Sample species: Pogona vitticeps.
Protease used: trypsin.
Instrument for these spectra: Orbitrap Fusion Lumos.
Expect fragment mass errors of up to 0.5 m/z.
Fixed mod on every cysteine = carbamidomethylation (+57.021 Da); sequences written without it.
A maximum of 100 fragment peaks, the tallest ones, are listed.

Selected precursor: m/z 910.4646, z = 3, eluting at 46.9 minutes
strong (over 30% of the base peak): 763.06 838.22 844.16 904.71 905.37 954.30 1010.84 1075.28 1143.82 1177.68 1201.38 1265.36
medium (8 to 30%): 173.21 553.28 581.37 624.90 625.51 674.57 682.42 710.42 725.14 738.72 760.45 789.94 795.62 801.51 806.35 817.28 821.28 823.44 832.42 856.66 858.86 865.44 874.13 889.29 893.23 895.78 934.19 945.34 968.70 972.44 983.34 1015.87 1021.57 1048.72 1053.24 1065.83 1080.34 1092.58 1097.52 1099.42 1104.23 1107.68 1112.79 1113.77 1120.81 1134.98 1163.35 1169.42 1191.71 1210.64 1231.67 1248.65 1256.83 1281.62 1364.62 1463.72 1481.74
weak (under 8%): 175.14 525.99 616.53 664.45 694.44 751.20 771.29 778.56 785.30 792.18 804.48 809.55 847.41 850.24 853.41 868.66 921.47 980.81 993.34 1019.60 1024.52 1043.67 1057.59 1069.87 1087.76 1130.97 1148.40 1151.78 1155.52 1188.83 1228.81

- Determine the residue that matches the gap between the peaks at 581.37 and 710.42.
  They sit 129.05 apart, and that matches glutamate (E) (residue mass 129.04).

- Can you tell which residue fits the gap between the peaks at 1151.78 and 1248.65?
  The gap equals 96.87 and corresponds to proline (P), which has a residue mass of 97.05.

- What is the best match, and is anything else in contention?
  SIQDHEICNLATVPTHGVVTRPER (prob. 99%)

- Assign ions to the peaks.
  {"y1": 175.14, "y7": 856.66, "y9++": 525.99, "y10": 1151.78, "y11": 1248.65, "y11++": 624.90, "y12++": 674.57, "y13++": 725.14, "y14++": 760.45, "y15++": 817.28, "y16++": 874.13, "y17++": 954.30, "y18++": 1010.84, "y19++": 1075.28, "y20++": 1143.82, "y20+++": 763.06, "y21++": 1201.38, "y22++": 1265.36, "y22+++": 844.16, "b5": 581.37, "b6": 710.42, "b7": 823.44, "b8": 983.34, "b9": 1097.52, "b10": 1210.64, "b11": 1281.62, "b13": 1481.74, "b14++": 789.94, "y11-NH3": 1231.67, "b7-NH3": 806.35, "b12-H2O": 1364.62, "b13-H2O": 1463.72, "a2": 173.21, "a5": 553.28, "parent-H2O+++": 904.71}

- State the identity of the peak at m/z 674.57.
  For m/z 674.57, the assignment is y12++: the last 12 residues (VPTHGVVTRPER), charge 2+.

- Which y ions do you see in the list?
  y1, y7, y9, y10, y11, y12, y13, y14, y15, y16, y17, y18, y19, y20, y21 and y22.

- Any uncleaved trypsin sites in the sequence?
  There are none.

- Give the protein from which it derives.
  Serotransferrin (TF, A0A6J0T3Z2), residues 593 to 616; number of other genes with the same peptide: 1.